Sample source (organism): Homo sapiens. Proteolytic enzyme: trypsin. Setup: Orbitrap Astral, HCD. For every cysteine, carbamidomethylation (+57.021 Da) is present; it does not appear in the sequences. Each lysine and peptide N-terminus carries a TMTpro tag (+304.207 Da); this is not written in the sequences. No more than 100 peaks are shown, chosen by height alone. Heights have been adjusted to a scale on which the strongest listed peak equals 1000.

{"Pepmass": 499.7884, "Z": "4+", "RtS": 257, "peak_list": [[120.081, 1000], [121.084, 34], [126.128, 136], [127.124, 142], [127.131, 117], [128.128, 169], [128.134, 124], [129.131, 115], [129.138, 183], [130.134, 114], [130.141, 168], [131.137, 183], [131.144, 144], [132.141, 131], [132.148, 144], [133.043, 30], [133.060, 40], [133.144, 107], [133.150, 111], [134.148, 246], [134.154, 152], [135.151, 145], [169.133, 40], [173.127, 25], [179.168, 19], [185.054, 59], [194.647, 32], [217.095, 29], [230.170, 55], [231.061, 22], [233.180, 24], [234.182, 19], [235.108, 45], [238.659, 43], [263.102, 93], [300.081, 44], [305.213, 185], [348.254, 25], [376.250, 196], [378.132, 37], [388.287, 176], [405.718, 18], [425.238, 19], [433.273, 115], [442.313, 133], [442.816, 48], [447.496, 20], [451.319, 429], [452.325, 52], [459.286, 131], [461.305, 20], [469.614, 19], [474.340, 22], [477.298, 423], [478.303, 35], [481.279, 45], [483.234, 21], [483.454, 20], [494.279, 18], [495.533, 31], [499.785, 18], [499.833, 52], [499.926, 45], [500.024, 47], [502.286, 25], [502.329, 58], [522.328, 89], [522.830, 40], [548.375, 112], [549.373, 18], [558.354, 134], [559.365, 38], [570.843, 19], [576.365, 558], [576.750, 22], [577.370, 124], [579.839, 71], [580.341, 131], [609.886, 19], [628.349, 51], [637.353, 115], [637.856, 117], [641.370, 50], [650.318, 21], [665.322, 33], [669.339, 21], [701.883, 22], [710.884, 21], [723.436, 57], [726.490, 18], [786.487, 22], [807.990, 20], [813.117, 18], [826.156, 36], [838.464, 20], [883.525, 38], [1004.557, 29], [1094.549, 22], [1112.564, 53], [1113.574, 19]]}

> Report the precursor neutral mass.
The value is 1995.124 Da, the product of (m/z − 1.00728) and 4.

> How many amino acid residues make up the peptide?
Residue count: 9.

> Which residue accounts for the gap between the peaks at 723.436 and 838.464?
The spacing comes out at 115.028. That corresponds to aspartate (D), residue mass 115.027.

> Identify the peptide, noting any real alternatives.
ATVFDDCKK
Reliability: firm, 99%

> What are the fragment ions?
F immonium 120.08 | F immonium iso1 121.08 | tag reporter 126.13 | tag reporter 127.12 | tag reporter 127.13 | tag reporter 128.13 | tag reporter 128.13 | tag reporter 129.13 | tag reporter 129.14 | tag reporter 130.13 | tag reporter 130.14 | tag reporter 131.14 | tag reporter 131.14 | tag reporter 132.14 | tag reporter 132.15 | C(cam) immonium 133.04 | tag reporter 133.14 | tag reporter 133.15 | tag reporter 134.15 | tag reporter 134.15 | tag reporter 135.15 | int. DD 231.06 | int. FD-CO 235.11 | int. FD 263.10 | intact tag 305.21 | a1 348.25 | b1 376.25 | y5+++ 425.24 | y2++ 442.31 | y2++ iso1 442.82 | y1 451.32 | y1 iso1 452.33 | b2-H2O 459.29 | b2 477.30 | b2 iso1 478.30 | precursor-NH3++++ 495.53 | precursor++++ 499.79 | y3++ 522.33 | y3++ iso1 522.83 | a3 548.38 | a3 iso1 549.37 | b3-H2O 558.35 | y4-H2O++ 570.84 | b3 576.37 | b3 iso1 577.37 | y4++ 579.84 | y5-H2O++ 628.35 | y5++ 637.35 | y5++ iso1 637.86 | y6-H2O++ 701.88 | y6++ 710.88 | b4 723.44 | b5 838.46

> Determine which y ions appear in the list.
y1, y2, y3, y4, y5 and y6.

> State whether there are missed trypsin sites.
Total missed: 1 (after K8).

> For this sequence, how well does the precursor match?
The m/z calculates to 499.7893, so the error is -1.8 ppm.